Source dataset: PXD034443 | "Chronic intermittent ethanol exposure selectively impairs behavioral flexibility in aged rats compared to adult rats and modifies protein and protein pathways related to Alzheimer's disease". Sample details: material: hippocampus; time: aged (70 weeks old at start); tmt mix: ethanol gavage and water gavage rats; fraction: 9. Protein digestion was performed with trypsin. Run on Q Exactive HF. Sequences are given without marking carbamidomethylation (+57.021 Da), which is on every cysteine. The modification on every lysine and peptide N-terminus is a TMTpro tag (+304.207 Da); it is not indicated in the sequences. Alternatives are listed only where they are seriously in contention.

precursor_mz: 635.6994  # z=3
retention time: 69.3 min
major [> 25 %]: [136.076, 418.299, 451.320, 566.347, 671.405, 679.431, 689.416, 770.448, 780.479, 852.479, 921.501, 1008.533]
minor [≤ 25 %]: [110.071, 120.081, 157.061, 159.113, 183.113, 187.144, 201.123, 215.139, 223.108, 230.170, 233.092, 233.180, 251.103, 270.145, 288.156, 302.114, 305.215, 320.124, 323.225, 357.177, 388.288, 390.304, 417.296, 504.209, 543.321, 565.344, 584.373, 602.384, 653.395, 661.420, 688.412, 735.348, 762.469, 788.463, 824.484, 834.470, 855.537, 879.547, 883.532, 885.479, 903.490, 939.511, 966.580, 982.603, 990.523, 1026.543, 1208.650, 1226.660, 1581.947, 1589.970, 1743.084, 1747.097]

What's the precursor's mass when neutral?
Multiplying (m/z − 1.00728) by 3 gives a neutral mass of 1904.076 Da.

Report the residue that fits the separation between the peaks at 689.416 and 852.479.
The peaks are 163.063 apart, matching tyrosine (Y) with residue mass 163.063.

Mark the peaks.
451.320 y1 | 566.347 y2 | 679.431 y3 | 780.479 y4 | 879.547 y5 | 966.580 y6 | 418.299 b1 | 602.384 b3 | 689.416 b4 | 852.479 b5 | 939.511 b6 | 1026.543 b7 | 1226.660 b9 | 661.420 y3-H2O | 762.469 y4-H2O | 584.373 b3-H2O | 671.405 b4-H2O | 834.470 b5-H2O | 921.501 b6-H2O | 1008.533 b7-H2O | 1208.650 b9-H2O | 390.304 a1 | 824.484 a5 | 183.113 internal VT-H2O | 187.144 internal TL-CO | 201.123 internal VT | 215.139 internal TL | 223.108 internal SY-CO | 233.092 internal SY-H2O | 251.103 internal SY | 270.145 internal SVT-H2O | 288.156 internal SVT | 136.076 immonium Y | 305.215 whole tag

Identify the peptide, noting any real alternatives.
LPSSYSSVTLDK, probability 99%

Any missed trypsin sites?
No missed sites.

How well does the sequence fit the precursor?
The m/z should be 635.6990 in theory, so the error is +0.6 ppm.